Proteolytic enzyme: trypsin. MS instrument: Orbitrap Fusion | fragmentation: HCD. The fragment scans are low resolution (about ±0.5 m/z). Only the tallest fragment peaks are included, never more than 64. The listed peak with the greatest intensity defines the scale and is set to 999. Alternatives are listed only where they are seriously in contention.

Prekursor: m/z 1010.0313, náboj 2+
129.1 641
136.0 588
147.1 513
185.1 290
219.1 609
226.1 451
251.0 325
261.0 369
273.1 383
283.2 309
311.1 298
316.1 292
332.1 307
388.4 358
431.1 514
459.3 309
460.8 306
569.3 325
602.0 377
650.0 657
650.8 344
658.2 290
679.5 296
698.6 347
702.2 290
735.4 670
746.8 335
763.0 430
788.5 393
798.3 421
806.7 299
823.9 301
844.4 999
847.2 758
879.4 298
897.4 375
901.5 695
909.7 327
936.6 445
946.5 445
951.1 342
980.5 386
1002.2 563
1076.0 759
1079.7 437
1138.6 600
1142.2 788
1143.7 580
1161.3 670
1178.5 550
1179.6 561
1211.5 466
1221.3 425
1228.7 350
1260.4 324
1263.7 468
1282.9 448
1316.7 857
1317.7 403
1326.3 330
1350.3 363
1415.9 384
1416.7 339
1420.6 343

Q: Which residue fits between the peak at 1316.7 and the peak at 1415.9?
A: Here the gap is 99.2, a match for valine (V) with its residue mass of 99.1.

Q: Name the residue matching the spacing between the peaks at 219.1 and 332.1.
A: Delta = 113.0; match: leucine or isoleucine (L/I) (residue mass 113.1).

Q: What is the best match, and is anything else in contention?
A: FAIGSQVSEHSIIQDFLK
Confidence in the match: almost certain

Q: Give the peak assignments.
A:
- y1, 147.1
- b2, 219.1
- b3, 332.1
- b15 2+ or y14-H2O 2+, 806.7
- y15 2+, 844.4
- b9-H2O or y16 2+, 901.5
- y17 2+, 936.6
- y11, 1316.7
- y11 M+1, 1317.7
- y12, 1415.9
- y12 M+1, 1416.7

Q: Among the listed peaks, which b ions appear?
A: b2 and b3.

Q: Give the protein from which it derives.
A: DNA replication licensing factor mcm5-A (mcm5-a, P55862), residues 684 to 701; number of other genes with the same peptide: 1.